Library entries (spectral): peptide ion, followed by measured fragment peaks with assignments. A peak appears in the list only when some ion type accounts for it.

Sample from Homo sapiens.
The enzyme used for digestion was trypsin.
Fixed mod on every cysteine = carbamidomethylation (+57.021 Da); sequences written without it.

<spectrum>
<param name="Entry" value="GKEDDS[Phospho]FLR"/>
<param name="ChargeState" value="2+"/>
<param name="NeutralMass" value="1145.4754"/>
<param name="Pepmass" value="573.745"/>
<mzs>1146.485 524.758 962.372 863.403 961.365 435.275 565.238 832.324 717.301 504.289 545.228 734.350 496.240 943.374 297.158 602.261</mzs>
<intensities>1.00 0.72 0.21 0.19 0.18 0.13 0.13 0.12 0.10 0.09 0.09 0.09 0.09 0.07 0.05 0.02</intensities>
<ann>"parent" "parent-H3PO4++" "y7 iso1" "y7-H3PO4" "y7" "y3" "parent-NH3++" "y6" "y5" "y4-H3PO4" "b5" "y6-H3PO4" "y8-H3PO4++" "y7-H2O" "b3-H2O" "y4"</ann>
</spectrum>
ID confidence: firm

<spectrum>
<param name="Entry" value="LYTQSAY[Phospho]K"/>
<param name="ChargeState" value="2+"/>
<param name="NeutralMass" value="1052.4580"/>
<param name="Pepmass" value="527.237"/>
<mzs>777.317 548.212 940.380 659.244 390.146 676.269 461.182 922.379 759.310 470.692 277.158 402.104 530.200 378.205 658.255 249.163 389.166 907.347</mzs>
<intensities>1.00 0.31 0.17 0.17 0.14 0.14 0.14 0.11 0.10 0.08 0.05 0.04 0.03 0.02 0.02 0.02 0.02 0.01</intensities>
<ann>"y6" "y4" "y7" "y5-NH3" "y2" "y5" "y3" "y7-H2O" "y6-H2O" "y7++" "b2" "int(SAY[Phospho])" "y4-H2O" "b3" "y5-H2O" "a2" "y6++" "b7"</ann>
</spectrum>
ID confidence: firm

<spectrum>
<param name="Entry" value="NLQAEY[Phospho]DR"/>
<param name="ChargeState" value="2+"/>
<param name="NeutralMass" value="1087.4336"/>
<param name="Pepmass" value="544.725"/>
<mzs>733.256 844.285 843.305 662.224 861.317 974.410 431.160 533.179 644.208 516.150 536.221 422.160 356.196 956.392</mzs>
<intensities>1.00 0.51 0.22 0.21 0.19 0.15 0.09 0.07 0.06 0.05 0.05 0.05 0.05 0.05</intensities>
<ann>"y5" "y6-NH3" "y6-H2O" "y4" "y6" "y7" "y6++" "y3" "y4-H2O" "y3-NH3" "parent-NH3++" "y6-H2O++" "b3" "y7-H2O"</ann>
</spectrum>
ID confidence: good

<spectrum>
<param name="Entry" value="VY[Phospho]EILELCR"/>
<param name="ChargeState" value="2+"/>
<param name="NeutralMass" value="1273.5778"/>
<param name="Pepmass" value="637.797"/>
<mzs>1274.587 690.358 472.150 932.485 585.231 577.271 1175.512 343.104 448.239 803.443 809.336 335.150 698.313 315.110 827.358</mzs>
<intensities>1.00 0.52 0.42 0.34 0.31 0.29 0.21 0.18 0.12 0.08 0.05 0.04 0.03 0.03 0.02</intensities>
<ann>"parent" "y5" "b3" "y7" "b4" "y4" "y8" "b2" "y3" "y6" "b6-H2O" "y2" "b5" "a2" "b6"</ann>
</spectrum>
ID confidence: firm